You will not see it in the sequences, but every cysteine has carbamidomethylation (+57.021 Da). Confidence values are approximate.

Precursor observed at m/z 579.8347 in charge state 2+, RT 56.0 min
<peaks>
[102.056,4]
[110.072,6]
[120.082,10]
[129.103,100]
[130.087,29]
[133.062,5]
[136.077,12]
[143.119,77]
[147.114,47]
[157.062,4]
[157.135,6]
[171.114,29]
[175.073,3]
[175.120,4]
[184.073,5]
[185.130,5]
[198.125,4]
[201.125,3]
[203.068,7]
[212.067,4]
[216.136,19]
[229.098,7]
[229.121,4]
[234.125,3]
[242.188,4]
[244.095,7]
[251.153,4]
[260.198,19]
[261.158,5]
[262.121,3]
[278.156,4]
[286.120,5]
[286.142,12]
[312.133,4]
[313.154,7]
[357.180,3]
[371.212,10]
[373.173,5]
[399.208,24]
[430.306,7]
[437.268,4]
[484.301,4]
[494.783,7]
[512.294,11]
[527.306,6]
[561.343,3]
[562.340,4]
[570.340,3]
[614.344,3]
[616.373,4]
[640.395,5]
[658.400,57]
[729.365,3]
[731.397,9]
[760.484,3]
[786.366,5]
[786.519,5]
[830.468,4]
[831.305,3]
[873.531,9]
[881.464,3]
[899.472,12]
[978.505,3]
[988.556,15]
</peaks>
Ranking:
* GLDSKPMGLIK (secure, 99%)
Modified residues: none | Theoretical neutral mass: 1157.6478 Da | Error: +6.1 ppm | Share of listed intensity explained: 73% | Bonds covered: 8 of 10 | Source protein: Small ribosomal subunit protein uS19 (RPS15, A0A1D8PK22) | Residues: 48-58 | Species: Candida albicans | Order not shown by the fragments: G1-L2, G8-L9
What each peak is: 147.114 -> y1, 260.198 -> y2, 430.306 -> y4, 561.343 -> y5, 658.400 -> y6, 873.531 -> y8, 437.268 -> y8 2+, 988.556 -> y9, 494.783 -> y9 2+, 171.114 -> b2, 286.142 -> b3, 373.173 -> b4, 729.365 -> b7, 899.472 -> b9, 129.103 -> y1-H2O, 130.087 -> y1-NH3, 242.188 -> y2-H2O, 881.464 -> b9-H2O, 143.119 -> a2, 175.073 -> int(DS-CO), 198.125 -> int(SK-H2O), 201.125 -> int(LD-CO), 203.068 -> int(DS), 216.136 -> int(SK), 229.121 -> int(LD), 399.208 -> int(PMGL), 512.294 -> int(PMGLI)

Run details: Organism: Candida albicans. Proteins were cut into peptides with trypsin. MS/MS on LTQ Orbitrap Elite, fragmentation by HCD.